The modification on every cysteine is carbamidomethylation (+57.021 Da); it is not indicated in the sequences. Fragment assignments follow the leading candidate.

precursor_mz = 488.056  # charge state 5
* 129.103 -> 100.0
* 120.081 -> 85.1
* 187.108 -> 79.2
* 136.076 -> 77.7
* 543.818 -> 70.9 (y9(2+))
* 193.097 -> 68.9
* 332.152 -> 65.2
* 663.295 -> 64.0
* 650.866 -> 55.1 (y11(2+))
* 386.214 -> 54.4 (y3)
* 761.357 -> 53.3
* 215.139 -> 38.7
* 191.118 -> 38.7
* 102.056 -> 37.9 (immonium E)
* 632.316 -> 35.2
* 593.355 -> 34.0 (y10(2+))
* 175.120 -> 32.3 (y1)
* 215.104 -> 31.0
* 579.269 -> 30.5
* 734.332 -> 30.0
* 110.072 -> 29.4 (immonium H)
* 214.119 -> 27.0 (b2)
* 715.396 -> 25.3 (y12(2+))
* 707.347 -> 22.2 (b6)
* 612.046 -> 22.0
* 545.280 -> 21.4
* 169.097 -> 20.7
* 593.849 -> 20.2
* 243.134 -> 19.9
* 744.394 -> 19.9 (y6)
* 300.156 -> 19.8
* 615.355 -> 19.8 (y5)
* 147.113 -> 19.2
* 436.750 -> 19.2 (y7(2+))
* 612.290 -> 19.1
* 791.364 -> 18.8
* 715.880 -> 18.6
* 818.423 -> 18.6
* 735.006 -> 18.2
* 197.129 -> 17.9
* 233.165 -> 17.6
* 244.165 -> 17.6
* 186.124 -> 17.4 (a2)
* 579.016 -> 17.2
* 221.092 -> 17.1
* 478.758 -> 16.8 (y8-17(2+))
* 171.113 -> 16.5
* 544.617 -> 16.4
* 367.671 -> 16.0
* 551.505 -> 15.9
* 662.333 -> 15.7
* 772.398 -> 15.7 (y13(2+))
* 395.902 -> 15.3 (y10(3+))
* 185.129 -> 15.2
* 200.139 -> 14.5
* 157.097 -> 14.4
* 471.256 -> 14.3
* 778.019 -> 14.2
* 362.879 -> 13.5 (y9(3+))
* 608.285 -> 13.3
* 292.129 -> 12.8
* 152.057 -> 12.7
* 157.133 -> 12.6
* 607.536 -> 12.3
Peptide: VNLNHEVSNEDVLTKETKPNR 0.99
Calculated mass: 2435.2405 Da
Share of listed intensity explained: 28%
Bonds covered: 12 of 20
Protein match: FAST kinase domain-containing protein 2, mitochondrial (FASTKD2, Q9NYY8)
Taxon: Homo sapiens
Order not shown by the fragments: V1-N2, L3-E6, V7-S8, L13-T14, T17-K18, P19-N20

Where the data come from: In terms of species, the sample is from Homo sapiens. The sample: strain: HEK293T; medium: DMEM with 10% fetal calf serum and 2 mM glutamine; method: Q Exactive, HCD, label-free. Enzymatic digestion was performed using trypsin. For these spectra the fragmentation method was HCD.